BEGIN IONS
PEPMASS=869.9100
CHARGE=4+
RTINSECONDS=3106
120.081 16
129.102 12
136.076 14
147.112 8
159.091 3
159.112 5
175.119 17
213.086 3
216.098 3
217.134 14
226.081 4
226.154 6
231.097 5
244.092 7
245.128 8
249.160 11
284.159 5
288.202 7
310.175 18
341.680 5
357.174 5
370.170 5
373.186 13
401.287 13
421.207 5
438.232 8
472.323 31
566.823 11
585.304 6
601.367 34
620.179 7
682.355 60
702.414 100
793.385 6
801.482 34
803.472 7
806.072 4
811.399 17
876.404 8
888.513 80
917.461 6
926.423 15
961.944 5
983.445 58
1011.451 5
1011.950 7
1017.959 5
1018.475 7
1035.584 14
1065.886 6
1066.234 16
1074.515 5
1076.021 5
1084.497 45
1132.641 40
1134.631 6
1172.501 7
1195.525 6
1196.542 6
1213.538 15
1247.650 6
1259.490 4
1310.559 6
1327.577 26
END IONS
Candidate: SANC(cam)DPFSVTEALIRTC(cam)LLNETGDEPFQYK at M+1
P(correct): 90%
Modifications: carbamidomethylation on C4 and carbamidomethylation on C17; Calculated monoisotopic mass: 3474.6072 Da; Share of listed intensity explained: 41%; Precursor neutral mass: 3475.611 Da (M+1 peak); Order not fixed by the main ion series: S1-C17
Marked peaks:
y1	147.112
y2	310.175
y3	438.232
y4	585.304
y5	682.355
y5 2+	341.680
y6	811.399
y7	926.423
y8	983.445
y9	1084.497
y10	1213.538
y11	1327.577
b17 2+	961.944
b18 2+	1018.475
y1-H2O	129.102
y3-NH3	421.207
y6-H2O	793.385
y10-H2O	1195.525
y11-NH3	1310.559
a3	245.128
internal LNE	357.174
internal PFQ	373.186
F immonium	120.081
Y immonium	136.076

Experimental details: This one is from Homo sapiens. For these spectra the fragmentation method was HCD.